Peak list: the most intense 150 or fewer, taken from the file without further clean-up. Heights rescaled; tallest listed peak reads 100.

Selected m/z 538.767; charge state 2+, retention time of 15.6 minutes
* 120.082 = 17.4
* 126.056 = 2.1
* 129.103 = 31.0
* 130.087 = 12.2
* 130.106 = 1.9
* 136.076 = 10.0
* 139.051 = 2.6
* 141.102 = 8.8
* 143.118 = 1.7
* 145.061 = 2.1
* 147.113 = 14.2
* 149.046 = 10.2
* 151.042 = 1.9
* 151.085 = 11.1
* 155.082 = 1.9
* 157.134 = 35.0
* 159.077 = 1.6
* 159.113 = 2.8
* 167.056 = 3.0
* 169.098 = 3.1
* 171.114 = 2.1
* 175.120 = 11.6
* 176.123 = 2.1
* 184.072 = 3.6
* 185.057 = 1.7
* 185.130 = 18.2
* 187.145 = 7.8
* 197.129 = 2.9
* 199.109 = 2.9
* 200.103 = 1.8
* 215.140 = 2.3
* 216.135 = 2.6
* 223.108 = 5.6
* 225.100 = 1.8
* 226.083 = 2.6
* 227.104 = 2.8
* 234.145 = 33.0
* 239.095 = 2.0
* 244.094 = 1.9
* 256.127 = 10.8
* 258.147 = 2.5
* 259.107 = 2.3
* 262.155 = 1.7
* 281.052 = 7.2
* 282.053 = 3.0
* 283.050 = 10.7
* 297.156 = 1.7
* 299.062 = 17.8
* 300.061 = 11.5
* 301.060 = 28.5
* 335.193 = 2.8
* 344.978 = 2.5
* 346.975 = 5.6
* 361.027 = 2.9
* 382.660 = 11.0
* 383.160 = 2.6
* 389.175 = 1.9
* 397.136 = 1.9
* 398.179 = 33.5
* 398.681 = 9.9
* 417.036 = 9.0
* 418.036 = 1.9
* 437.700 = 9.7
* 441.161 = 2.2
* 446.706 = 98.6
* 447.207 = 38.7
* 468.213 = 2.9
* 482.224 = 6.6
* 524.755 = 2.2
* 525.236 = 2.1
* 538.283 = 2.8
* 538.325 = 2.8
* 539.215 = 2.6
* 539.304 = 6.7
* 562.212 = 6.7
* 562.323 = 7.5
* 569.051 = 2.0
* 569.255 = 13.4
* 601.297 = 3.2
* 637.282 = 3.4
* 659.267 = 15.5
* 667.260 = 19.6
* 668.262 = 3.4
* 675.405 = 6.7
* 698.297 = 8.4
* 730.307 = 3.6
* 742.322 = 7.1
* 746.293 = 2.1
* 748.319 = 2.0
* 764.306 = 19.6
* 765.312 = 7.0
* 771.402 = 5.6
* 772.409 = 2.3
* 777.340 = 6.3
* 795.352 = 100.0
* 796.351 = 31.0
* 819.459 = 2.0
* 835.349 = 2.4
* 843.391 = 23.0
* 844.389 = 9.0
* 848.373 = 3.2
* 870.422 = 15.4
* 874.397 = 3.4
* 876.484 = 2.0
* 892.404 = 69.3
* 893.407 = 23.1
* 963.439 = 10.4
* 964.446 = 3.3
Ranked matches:
#1 IAPPETPDSK and a sodium ion in place of a proton (+21.982 Da), position not fixed by the fragments	90%
Taxon: Homo sapiens
Neutral mass: 1075.519 Da
Peak identities: y1-H2O (129.103); y1-NH3 (130.087); y1-H2O isotope (130.106); int. AP-CO (141.102); y1 (147.113); a2 (157.134); int. AP (169.098); int. TP-CO (171.114); b2 (185.130); int. TP (199.109); y2-H2O (216.135); int. PE (227.104); y2 (234.145); y7-H2O^2+ (389.175); y7^2+ (398.179); y7^2+ isotope (398.681); y8-H2O^2+ (437.700); y8^2+ (446.706); y8^2+ isotope (447.207); y9^2+ (482.224); int. PETPD(+21.98) (562.212); y5 (569.255); int. PPETPD(+21.98) (659.267); y6 (698.297); y7-H2O (777.340); y7 (795.352); y7 isotope (796.351); b8 (843.391); b8 isotope (844.389); y8-H2O (874.397); y8 (892.404); y8 isotope (893.407); y9 (963.439); y9 isotope (964.446)

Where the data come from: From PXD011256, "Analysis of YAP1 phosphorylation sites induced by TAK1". The sample originates from Homo sapiens. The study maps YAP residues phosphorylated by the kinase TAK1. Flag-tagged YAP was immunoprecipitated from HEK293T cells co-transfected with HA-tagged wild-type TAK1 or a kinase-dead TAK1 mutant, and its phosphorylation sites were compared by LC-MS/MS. Sample conditions: strain: HEK293T; material: cells; genotype: Flag-YAP with HA-TAK1 overexpression; extract: anti-Flag immunoprecipitate (YAP). Protease used: trypsin. The instrument in this experiment was LTQ Orbitrap Elite; ions were fragmented by HCD.